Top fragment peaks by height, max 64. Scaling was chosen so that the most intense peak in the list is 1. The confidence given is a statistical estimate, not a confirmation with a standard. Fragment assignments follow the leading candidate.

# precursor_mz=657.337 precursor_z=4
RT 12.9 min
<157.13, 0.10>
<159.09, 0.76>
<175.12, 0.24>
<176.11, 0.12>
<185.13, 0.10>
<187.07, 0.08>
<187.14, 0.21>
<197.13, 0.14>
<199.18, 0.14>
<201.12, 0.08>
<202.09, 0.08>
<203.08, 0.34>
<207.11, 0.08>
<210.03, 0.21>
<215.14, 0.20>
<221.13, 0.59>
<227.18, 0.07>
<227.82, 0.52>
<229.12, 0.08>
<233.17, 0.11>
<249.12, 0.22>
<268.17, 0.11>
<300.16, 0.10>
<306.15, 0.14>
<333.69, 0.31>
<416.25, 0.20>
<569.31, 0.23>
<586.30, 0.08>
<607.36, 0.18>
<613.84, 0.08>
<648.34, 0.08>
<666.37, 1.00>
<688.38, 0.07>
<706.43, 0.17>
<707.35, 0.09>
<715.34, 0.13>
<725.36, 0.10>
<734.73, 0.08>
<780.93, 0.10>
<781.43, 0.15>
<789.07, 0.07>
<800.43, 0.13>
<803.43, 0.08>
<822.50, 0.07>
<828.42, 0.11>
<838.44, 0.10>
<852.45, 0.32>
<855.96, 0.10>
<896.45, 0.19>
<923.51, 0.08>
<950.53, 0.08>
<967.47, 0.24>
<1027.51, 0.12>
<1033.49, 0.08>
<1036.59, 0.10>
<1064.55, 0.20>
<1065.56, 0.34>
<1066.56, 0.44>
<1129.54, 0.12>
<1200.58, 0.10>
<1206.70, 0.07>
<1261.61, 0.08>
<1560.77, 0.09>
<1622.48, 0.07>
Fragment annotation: 159.09 -> immonium W, 175.12 -> y1, 187.14 -> a2, 197.13 -> b2-H2O, 215.14 -> b2, 268.17 -> b3-H2O, 300.16 -> LDA internal, 306.15 -> AYA internal, 333.69 -> y6²⁺, 569.31 -> y5, 666.37 -> y6, 852.45 -> y7, 967.47 -> y8
Peptide call: ITAYADRLIDDLDALDWPSAVHR
Match confidence: probable
Alternatives: none found
Calculated mass: 2625.3187 Da; Backbone bonds with an ion: 6 of 22; Precursor neutral mass: 2625.319 Da

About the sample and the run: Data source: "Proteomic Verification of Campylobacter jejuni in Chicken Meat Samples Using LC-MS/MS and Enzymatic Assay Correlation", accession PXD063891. Bacterial colonies isolated from retail chicken meat, screened with a chromogenic hippuricase assay for Campylobacter jejuni, were analysed by shotgun proteomics to verify species identity. Isolates with both positive and negative enzymatic results were included. Experimental condition: material: bacterial colonies isolated from retail chicken meat; medium: selective agar, microaerobic, 37 °C; extract: whole-cell lysate, in-gel trypsin digest. Protease: trypsin. Tandem mass spectra were obtained on Orbitrap Exploris 240.